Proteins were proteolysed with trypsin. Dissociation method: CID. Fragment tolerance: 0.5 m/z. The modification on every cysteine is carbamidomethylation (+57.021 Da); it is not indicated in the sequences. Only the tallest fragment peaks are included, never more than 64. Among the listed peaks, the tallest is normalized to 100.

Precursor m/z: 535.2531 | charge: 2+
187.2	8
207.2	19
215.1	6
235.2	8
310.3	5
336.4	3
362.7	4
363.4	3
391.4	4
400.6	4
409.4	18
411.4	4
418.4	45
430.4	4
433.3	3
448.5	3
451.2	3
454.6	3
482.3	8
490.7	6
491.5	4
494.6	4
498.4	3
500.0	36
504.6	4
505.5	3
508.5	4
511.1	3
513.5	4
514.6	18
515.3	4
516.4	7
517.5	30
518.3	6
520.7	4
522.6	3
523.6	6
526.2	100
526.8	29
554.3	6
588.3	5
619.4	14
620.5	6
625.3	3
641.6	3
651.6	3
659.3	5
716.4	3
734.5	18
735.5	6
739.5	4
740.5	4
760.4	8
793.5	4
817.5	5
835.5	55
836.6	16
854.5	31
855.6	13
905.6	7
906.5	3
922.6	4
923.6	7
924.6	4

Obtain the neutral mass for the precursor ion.
1068.492 Da. Working: subtract the proton mass 1.00728 from the m/z, then multiply by 2.

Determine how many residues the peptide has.
9 residues.

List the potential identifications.
AYTDHATYK
Match confidence: 99%

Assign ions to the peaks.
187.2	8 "?"
207.2	19 "a2"
215.1	6 "?"
235.2	8 "b2"
310.3	5 "?"
336.4	3 "?"
362.7	4 "?"
363.4	3 "?"
391.4	4 "?"
400.6	4 "?"
409.4	18 "y7-H2O^2+"
411.4	4 "y3"
418.4	45 "y7^2+"
430.4	4 "?"
433.3	3 "b4-H2O"
448.5	3 "?"
451.2	3 "b4"
454.6	3 "?"
482.3	8 "y4"
490.7	6 "?"
491.5	4 "?"
494.6	4 "?"
498.4	3 "?"
500.0	36 "y8^2+"
504.6	4 "?"
505.5	3 "?"
508.5	4 "?"
511.1	3 "?"
513.5	4 "?"
514.6	18 "?"
515.3	4 "?"
516.4	7 "?"
517.5	30 "?"
518.3	6 "?"
520.7	4 "?"
522.6	3 "?"
523.6	6 "?"
526.2	100 "prec-H2O^2+"
526.8	29 "?"
554.3	6 "?"
588.3	5 "b5"
619.4	14 "y5"
620.5	6 "y5 isotope"
625.3	3 "?"
641.6	3 "?"
651.6	3 "?"
659.3	5 "b6"
716.4	3 "y6-H2O"
734.5	18 "y6"
735.5	6 "y6 isotope"
739.5	4 "?"
740.5	4 "?"
760.4	8 "b7"
793.5	4 "?"
817.5	5 "y7-H2O"
835.5	55 "y7"
836.6	16 "y7 isotope"
854.5	31 "?"
855.6	13 "?"
905.6	7 "?"
906.5	3 "?"
922.6	4 "?"
923.6	7 "b8"
924.6	4 "b8 isotope"